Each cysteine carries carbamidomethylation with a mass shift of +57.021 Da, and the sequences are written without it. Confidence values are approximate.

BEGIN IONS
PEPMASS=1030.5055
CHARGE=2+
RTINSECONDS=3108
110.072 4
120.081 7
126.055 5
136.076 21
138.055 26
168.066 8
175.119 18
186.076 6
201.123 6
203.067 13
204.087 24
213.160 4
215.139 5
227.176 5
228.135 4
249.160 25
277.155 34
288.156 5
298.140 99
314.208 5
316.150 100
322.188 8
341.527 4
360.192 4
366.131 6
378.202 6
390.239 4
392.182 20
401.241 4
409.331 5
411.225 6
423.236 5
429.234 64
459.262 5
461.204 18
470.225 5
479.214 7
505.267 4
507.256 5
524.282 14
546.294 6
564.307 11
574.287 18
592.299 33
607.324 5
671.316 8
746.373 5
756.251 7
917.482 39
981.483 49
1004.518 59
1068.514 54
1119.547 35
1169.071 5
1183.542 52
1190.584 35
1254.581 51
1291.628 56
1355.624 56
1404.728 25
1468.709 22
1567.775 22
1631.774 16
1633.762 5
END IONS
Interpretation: DSIIYLTADSPNVM(ox)TTFR
Match confidence: confident, 99%
Next best: none close
Calculated monoisotopic mass: 2058.9932 Da; Error: +1.6 ppm; Intensity explained: 83%; Cleavages seen: 14 of 17; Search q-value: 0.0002; Organism: Homo sapiens
Peaks accounted for: 316.150 b3, 298.140 b3-H2O, 429.234 b4, 1004.518 y9-CH4SO, 1291.628 y12-CH4SO, 1355.624 y12, 1068.514 y9, 1183.542 y10, 1254.581 y11, 981.483 y8, 917.482 y8-CH4SO, 1119.547 y10-CH4SO, 1190.584 y11-CH4SO, 277.155 internal IY, 592.299 b5, 249.160 internal IY-CO, 1468.709 y13, 1567.775 y14-CH4SO, 136.076 Imm-Y, 175.119 y1, 574.287 b5-H2O, 1631.774 y14, 524.282 y4, 203.067 b2, 671.316 y5, 322.188 y2, 120.081 Imm-F, 201.123 internal SI, 411.225 b4-H2O, 378.202 internal YLT, 314.208 internal SII, 607.324 y5-CH4SO, 227.176 internal II, 423.236 y3, 507.256 y4-NH3, 288.156 a3, 215.139 internal LT, 360.192 internal YLT-H2O, 390.239 internal IIY, 401.241 a4

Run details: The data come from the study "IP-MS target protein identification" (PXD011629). Monoclonal antibodies were used to immunoprecipitate their target proteins from cell culture extracts, maize or zebrafish tissue lysates. The specific bands, identified by comparison with a negative antibody control on SDS-PAGE and Western blot, were excised and analysed by LC-MS/MS to identify the antigen. enzyme=trypsin. Fragmentation = HCD.